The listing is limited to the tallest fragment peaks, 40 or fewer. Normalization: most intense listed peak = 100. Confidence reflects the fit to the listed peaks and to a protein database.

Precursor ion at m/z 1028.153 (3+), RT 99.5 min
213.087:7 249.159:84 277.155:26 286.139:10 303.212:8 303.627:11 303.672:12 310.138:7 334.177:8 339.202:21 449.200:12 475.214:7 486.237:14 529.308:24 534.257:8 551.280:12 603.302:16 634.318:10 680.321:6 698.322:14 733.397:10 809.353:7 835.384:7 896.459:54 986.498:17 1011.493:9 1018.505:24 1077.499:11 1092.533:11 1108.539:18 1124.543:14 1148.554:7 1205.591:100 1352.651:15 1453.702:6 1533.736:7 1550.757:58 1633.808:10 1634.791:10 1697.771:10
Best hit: YLGDASVEPDPLQM[+15.9949]PTFPPDYGFPERK
Est. probability: 99%
Mods: oxidation on M14
Share of listed intensity explained: 84%
Bonds covered: 16 of 26
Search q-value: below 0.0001
Order not shown by the fragments: Y1-L2, A5-E8, P9-D10, P11-Q13, G22-F23, P24-E25, R26-K27
Explained peaks: 303.212 [y2 +RK]; 529.308 [y4 +PE]; 733.397 [y6 +GF]; 896.459 [y7 +Y]; 1011.493 [y8 +D]; 1108.539 [y9 +P]; 1205.591 [y10 +P]; 603.302 [y10^2]; 1352.651 [y11 +F]; 1453.702 [y12 +T]; 1550.757 [y13 +P]; 1697.771 [y14 +M[+15.9949]]; 1018.505 [y17^2 +PLQ]; 1124.543 [y19^2 +PD]; 277.155 [b2 +YL]; 334.177 [b3 +G]; 449.200 [b4 +D]; 835.384 [b8]; 1533.736 [y13-NH3]; 986.498 [y17-CH4SO^2]; 1092.533 [y19-CH4SO^2]; 249.159 [a2]; 213.087 [int PD]; 286.139 [int LGD]; 310.138 [int PDP]; 339.202 [int PLQ]; 486.237 [int PLQM[+15.9949]]; 551.280 [int PDPLQ]

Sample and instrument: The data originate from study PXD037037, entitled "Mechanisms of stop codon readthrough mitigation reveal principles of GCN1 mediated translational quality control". Species listed for the study: Caenorhabditis elegans and Homo sapiens. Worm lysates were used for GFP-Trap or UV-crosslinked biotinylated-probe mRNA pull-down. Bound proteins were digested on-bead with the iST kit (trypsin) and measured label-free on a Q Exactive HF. Protease: trypsin. Acquisition: HCD on Q Exactive HF.